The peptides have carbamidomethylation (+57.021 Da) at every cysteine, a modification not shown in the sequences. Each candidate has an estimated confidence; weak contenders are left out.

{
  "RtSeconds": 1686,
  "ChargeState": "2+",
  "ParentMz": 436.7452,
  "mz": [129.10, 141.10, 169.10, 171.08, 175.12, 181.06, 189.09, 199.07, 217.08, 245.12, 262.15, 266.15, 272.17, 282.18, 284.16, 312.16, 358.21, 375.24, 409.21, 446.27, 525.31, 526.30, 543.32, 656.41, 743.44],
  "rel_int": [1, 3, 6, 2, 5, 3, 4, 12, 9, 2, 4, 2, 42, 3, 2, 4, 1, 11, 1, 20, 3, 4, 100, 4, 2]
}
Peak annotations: 175.12 y1, 262.15 y2, 375.24 y3, 446.27 y4, 543.32 y5, 272.17 y5(2+), 656.41 y6, 743.44 y7, 217.08 b2, 245.12 y2-NH3, 358.21 y3-NH3, 525.31 y5-H2O, 526.30 y5-NH3, 199.07 b2-H2O, 312.16 b3-H2O, 409.21 b4-H2O, 189.09 a2, 141.10 int. PA-CO, 169.10 int. PA, 282.18 int. IPA
Rank 1: ESIPALSR
Estimated confidence: 0.99
Chemical formula: C37H65N11O13
Error: -0.6 ppm
Matched intensity: 96%
Order not fixed by the main ion series: none

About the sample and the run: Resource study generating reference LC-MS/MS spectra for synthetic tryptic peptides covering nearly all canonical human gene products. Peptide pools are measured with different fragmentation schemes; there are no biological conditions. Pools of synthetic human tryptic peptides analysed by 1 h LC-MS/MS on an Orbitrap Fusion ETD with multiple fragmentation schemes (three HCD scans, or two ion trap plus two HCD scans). Recorded for this sample: run type: standard. Spectra were acquired by HCD fragmentation. Source: synthetic peptides.